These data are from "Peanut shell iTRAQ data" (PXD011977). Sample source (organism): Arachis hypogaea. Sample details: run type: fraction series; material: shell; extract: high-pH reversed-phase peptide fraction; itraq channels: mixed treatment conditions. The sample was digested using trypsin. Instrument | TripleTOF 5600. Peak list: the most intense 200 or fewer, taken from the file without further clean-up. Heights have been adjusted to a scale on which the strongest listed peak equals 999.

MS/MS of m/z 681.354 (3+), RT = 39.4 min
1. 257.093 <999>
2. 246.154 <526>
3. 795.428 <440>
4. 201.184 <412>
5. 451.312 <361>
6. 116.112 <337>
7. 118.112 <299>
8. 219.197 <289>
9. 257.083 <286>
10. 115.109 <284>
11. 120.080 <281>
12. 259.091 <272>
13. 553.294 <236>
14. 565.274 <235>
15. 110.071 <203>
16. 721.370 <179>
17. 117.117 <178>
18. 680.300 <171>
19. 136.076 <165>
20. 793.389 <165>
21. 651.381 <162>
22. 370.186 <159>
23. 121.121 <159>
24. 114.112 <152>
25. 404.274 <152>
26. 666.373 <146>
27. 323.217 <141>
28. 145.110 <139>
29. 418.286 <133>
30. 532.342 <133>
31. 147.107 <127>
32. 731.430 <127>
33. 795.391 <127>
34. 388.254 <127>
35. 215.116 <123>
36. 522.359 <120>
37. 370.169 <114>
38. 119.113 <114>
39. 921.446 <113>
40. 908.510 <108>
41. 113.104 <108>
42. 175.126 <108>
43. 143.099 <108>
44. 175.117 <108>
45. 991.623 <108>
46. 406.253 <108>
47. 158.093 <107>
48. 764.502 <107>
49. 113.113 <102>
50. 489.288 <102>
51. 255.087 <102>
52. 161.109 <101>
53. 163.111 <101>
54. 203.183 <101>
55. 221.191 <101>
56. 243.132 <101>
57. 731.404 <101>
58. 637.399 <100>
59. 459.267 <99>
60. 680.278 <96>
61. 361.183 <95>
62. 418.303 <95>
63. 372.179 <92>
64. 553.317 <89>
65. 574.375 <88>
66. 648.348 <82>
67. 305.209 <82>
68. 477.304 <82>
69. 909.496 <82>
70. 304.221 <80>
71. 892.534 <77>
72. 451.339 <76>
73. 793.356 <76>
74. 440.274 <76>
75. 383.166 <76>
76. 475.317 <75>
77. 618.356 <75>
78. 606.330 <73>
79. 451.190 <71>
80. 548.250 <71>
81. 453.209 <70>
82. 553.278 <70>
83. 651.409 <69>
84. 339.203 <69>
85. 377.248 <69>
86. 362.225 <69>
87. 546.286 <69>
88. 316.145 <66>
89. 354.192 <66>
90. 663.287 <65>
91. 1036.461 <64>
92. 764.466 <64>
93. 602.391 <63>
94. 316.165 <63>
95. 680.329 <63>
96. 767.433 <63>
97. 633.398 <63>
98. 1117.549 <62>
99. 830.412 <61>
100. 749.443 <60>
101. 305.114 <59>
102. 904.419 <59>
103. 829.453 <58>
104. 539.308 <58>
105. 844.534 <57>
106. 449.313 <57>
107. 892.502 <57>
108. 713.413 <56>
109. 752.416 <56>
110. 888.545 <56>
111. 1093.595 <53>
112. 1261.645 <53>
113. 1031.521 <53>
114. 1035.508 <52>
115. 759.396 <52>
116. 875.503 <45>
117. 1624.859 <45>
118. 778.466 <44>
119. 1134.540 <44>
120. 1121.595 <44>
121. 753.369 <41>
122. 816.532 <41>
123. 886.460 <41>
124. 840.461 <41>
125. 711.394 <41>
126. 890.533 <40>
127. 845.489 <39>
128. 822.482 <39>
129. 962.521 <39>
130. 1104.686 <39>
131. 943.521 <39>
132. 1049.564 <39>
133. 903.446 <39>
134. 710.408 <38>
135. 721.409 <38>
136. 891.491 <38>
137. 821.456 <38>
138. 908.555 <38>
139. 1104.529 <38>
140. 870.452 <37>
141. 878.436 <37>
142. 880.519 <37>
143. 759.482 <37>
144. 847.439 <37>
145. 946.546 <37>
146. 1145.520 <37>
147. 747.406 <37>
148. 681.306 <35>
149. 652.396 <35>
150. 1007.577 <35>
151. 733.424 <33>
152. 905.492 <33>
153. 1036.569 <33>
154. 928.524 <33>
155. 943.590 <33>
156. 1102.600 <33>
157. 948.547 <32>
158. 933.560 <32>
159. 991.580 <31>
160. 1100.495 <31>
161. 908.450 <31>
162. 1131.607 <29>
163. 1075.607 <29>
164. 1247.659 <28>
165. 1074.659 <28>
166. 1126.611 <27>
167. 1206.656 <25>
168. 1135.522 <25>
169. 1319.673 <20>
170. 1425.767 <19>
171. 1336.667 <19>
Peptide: [iTRAQ8plex]-TM[Oxidation]LEIVNQLDGFDAR
P(correct): 99%
Formula: C81[13C]7H144N23[15N]O29S | Theoretical neutral mass: 2041.0457 Da | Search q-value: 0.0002 | Stretches of unproven order: L9-D10, G11-F12
Assigned peaks:
  175.12 y1
  246.15 y2
  361.18 y3
  565.27 y5
  793.39 y7
  921.45 y8
  1134.54 y10
  1247.66 y11
  406.25 b1
  553.29 b2
  666.37 b3
  795.43 b4
  908.51 b5
  1007.58 b6
  158.09 y1-NH3
  548.25 y5-NH3
  663.29 y6-NH3
  903.45 y8-H2O
  904.42 y8-NH3
  1117.55 y10-NH3
  731.43 b4-CH4SO
  767.43 a4
  113.10 reporter
  113.11 reporter
  114.11 reporter
  115.11 reporter
  116.11 reporter
  117.12 reporter
  118.11 reporter
  119.11 reporter
  121.12 reporter